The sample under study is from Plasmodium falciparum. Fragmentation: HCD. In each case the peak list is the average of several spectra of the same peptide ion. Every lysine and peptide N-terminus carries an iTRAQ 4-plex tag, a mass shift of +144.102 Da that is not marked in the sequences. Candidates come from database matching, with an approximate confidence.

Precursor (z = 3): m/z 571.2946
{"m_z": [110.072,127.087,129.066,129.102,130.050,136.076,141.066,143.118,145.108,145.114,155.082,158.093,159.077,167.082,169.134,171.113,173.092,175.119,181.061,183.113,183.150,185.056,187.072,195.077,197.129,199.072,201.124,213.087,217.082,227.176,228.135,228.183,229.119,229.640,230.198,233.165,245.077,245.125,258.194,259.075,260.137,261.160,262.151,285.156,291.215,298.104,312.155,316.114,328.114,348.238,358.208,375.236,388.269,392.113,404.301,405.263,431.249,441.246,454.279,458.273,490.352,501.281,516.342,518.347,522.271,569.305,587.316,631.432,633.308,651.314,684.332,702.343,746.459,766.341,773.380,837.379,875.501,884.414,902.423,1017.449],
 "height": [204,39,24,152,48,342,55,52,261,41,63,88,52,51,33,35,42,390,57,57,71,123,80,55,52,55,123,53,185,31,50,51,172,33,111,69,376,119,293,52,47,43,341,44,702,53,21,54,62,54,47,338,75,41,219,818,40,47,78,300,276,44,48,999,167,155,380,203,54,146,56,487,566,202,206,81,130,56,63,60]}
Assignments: 518.347 (b3), 405.263 (b2), 746.459 (b5), 702.343 (y6-CH4SO), 175.119 (y1), 587.316 (y5-CH4SO), 245.077 (internal DE), 262.151 (y2), 375.236 (y3), 458.273 (y4-CH4SO), 258.194 (b1), 490.352 (a3), 145.108 (cleaved tag), 773.380 (y7-CH4SO), 631.432 (b4), 766.341 (y6), 217.082 (internal DE-CO), 229.119 (internal LD), 522.271 (y4), 651.314 (y5), 875.501 (b6), 201.124 (internal LS), 245.125 (y2-NH3), 230.198 (a1), 158.093 (y1-NH3), 837.379 (y7), 187.072 (internal AD), 233.165 (internal FI-CO), 902.423 (y8-CH4SO), 1017.449 (y9-CH4SO), 183.113 (internal LS-H2O), 316.114 (internal DEA), 633.308 (y5-H2O), 298.104 (internal DEA-H2O), 159.077 (internal AD-CO), 358.208 (y3-NH3), 261.160 (internal FI), 392.113 (internal DEM[Oxidation]), 227.176 (internal IL)
Candidates, best first:
1. LFILDEADEM[Oxidation]LSR (near certain)
Mods: oxidation on M10 | Order taken from the database: none